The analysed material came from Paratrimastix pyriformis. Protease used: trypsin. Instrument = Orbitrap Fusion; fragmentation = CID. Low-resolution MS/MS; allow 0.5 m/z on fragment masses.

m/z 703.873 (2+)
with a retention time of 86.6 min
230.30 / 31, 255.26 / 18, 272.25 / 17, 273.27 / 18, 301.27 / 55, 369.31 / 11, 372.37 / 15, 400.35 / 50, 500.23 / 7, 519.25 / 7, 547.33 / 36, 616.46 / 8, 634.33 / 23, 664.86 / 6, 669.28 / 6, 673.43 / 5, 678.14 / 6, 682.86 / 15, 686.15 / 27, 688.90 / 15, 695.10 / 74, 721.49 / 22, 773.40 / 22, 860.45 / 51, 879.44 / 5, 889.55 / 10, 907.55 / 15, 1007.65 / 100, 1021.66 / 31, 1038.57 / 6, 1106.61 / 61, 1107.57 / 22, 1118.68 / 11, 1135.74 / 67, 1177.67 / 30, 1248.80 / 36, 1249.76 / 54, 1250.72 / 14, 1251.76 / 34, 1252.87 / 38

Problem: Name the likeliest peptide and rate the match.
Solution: [+229.1629]-AVFSSWNNPR, 0.99

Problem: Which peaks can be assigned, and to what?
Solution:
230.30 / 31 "n/a", 255.26 / 18 "y2-NH3", 272.25 / 17 "y2", 273.27 / 18 "a1", 301.27 / 55 "b1", 369.31 / 11 "y3-NH3", 372.37 / 15 "a2", 400.35 / 50 "b2", 500.23 / 7 "y4", 519.25 / 7 "n/a", 547.33 / 36 "b3", 616.46 / 8 "b4-H2O", 634.33 / 23 "b4", 664.86 / 6 "n/a", 669.28 / 6 "y5-NH3", 673.43 / 5 "n/a", 678.14 / 6 "n/a", 682.86 / 15 "n/a", 686.15 / 27 "n/a", 688.90 / 15 "n/a", 695.10 / 74 "parent-H2O++", 721.49 / 22 "b5", 773.40 / 22 "y6", 860.45 / 51 "y7", 879.44 / 5 "a6", 889.55 / 10 "b6-H2O", 907.55 / 15 "b6", 1007.65 / 100 "y8", 1021.66 / 31 "b7", 1038.57 / 6 "n/a", 1106.61 / 61 "y9", 1107.57 / 22 "y9 isotope", 1118.68 / 11 "b8-NH3", 1135.74 / 67 "b8", 1177.67 / 30 "n/a", 1248.80 / 36 "n/a", 1249.76 / 54 "n/a", 1250.72 / 14 "n/a", 1251.76 / 34 "n/a", 1252.87 / 38 "n/a"

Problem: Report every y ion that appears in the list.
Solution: y2, y4, y6, y7, y8 and y9.